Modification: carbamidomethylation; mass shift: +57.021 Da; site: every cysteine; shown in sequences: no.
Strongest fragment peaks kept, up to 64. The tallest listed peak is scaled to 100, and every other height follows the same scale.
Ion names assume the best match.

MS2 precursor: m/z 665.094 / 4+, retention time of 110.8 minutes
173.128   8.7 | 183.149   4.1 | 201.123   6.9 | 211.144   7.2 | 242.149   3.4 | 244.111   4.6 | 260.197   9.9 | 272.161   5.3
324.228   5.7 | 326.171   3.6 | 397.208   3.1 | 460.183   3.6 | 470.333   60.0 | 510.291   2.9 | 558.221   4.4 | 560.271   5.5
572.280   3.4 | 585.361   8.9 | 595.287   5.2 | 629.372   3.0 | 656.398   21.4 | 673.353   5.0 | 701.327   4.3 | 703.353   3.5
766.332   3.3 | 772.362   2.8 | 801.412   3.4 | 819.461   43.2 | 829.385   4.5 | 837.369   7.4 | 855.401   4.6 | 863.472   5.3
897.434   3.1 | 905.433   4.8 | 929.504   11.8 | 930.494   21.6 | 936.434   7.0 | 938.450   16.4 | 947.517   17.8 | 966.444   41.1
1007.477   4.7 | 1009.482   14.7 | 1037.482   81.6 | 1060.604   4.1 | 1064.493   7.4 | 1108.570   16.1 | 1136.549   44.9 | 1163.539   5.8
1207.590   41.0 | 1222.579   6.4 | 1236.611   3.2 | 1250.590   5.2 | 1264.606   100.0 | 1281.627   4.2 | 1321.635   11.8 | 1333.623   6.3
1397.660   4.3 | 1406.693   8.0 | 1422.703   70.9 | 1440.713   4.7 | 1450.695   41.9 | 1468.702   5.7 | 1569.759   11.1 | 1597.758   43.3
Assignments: 260.197 [y2 +LK], 470.333 [y4 +PL], 585.361 [y5 +D], 656.398 [y6 +A], 819.461 [y7 +Y], 947.517 [y8 +Q], 1060.604 [y9 +L], 201.123 [b2 +TV], 272.161 [b3 +A], 572.280 [b5 +YH], 701.327 [b6 +E], 772.362 [b7 +A], 829.385 [b8 +G], 966.444 [b9 +H], 1037.482 [b10 +A], 1136.549 [b11 +V], 1207.590 [b12 +A], 1264.606 [b13 +G], 1450.695 [b14 +W], 1597.758 [b15 +F], 929.504 [y8-H2O], 930.494 [y8-NH3], 595.287 [b12-H2O 2+], 173.128 [a2], 938.450 [a9], 1009.482 [a10], 1236.611 [a13], 1569.759 [a15], 183.149 [int PL-CO], 211.144 [int PL], 242.149 [int LQ], 244.111 [int GW], 324.228 [int PLL], 326.171 [int DPL], 397.208 [int ADPL]
Peptide candidates:
  TVAYHEAGHAVAGWFLQYADPLLK (prob. 0.99)
Mods: none
Chemical formula: C126H181N31O33
Cleavages seen: 19 of 23
Protein match: AAA+ ATPase domain-containing protein (g.14265, A0A1B6FTN4)
Location: 276-299
Neutral mass: 2656.347 Da
Order taken from the database: T1-V2, Y4-H5, P21-L22, L23-K24

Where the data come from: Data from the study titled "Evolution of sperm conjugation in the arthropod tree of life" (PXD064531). Recorded for this sample: organism: Cuerna striata; material: spermatostyles (pooled from several males); extract: SDS-PAGE gel slice, in-gel tryptic digest; fraction: gel slice 2. The peptides result from digestion with trypsin. Acquisition was done on Orbitrap Fusion Lumos.